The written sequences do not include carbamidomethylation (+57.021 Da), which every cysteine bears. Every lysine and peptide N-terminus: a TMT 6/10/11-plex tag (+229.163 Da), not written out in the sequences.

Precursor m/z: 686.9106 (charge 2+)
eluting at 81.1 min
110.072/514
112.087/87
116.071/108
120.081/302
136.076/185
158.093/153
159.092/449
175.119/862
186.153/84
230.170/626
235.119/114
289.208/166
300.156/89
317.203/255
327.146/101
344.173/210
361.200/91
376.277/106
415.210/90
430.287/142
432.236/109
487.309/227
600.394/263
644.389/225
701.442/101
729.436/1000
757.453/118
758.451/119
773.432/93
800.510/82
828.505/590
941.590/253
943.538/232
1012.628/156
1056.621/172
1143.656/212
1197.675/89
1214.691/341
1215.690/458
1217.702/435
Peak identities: 175.119 y1; 361.200 y2; 432.236 y3; 644.389 y5; 773.432 y6; 943.538 y8; 1056.621 y9; 317.203 b1; 430.287 b2; 487.309 b3; 600.394 b4; 729.436 b5; 828.505 b6; 941.590 b7; 1012.628 b8; 158.093 y1-NH3; 344.173 y2-NH3; 415.210 y3-NH3; 289.208 a1; 701.442 a5; 800.510 a6; 300.156 int(GLE); 112.087 imm(R-NH3); 159.092 imm(W); 230.170 tag ion
Peptide call: SLGLEVIAWR - 0.99
Modifications: only the fixed ones
Monoisotopic mass: 1371.8077 Da
Intensity explained: 67%
Bonds covered: 9 of 9
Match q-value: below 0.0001
Species: Drosophila melanogaster
Measured neutral mass: 1371.807 Da
Stretches of unproven order: none

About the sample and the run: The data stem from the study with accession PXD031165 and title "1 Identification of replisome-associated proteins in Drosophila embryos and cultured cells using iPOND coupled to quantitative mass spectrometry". The specimen is from Drosophila melanogaster. Experimental condition: extract: iPOND streptavidin pull-down of EdU-labelled nascent chromatin; multiplexed conditions: EdU pulse and thymidine chase replicates. The protein sample was treated with trypsin for digestion. The fragments were produced by HCD.